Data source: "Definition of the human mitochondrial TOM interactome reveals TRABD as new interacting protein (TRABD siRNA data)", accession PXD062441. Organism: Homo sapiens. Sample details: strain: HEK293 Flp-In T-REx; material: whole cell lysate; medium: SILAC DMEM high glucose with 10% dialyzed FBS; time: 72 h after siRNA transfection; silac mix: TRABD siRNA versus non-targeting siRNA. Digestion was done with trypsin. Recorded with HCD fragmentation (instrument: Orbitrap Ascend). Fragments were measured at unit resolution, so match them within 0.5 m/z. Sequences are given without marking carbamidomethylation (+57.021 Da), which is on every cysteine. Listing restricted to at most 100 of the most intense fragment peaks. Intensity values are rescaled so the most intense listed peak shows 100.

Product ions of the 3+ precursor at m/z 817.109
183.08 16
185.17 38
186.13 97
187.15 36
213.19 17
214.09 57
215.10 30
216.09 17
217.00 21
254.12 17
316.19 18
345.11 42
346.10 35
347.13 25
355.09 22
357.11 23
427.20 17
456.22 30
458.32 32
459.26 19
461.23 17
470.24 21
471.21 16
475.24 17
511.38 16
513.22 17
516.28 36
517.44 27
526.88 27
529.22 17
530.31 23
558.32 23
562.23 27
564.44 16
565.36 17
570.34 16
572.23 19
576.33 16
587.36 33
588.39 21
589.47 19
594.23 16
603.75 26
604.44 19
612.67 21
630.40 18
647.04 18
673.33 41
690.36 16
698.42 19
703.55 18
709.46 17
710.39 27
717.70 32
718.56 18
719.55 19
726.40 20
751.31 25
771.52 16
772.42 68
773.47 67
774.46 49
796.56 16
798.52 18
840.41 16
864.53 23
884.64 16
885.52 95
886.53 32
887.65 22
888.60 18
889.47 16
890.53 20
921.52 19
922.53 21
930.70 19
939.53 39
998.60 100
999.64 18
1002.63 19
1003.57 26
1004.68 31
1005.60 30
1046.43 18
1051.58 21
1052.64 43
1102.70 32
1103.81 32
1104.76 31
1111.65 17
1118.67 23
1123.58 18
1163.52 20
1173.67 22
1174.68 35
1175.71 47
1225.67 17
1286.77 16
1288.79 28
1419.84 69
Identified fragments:
  185.17 y1
  316.19 y2
  558.32 y4
  673.33 y5
  772.42 y6
  885.52 y7
  998.60 y8
  1111.65 y9
  1225.67 y10
  840.41 b7
  939.53 b8
  470.24 b8^2+
  1052.64 b9
  526.88 b9^2+
  1123.58 b10
  726.40 b13^2+
  921.52 b8-18
  922.53 b8-17
  214.09 a2
  886.53 y7 isotope
  999.64 y8 isotope
First choice: QLLHSCTVIATNILLVDEIMR[Label:13C(6)15N(4)]
Match probability: 0.99
Modified residues: a heavy SILAC label on R21; Elemental formula: C100[13C]6H183N25[15N]4O32S2; Calculated monoisotopic mass: 2448.3108 Da; Backbone bonds with an ion: 13 of 20; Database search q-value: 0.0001; Order not fixed by the main ion series: Q1-T7, E18-I19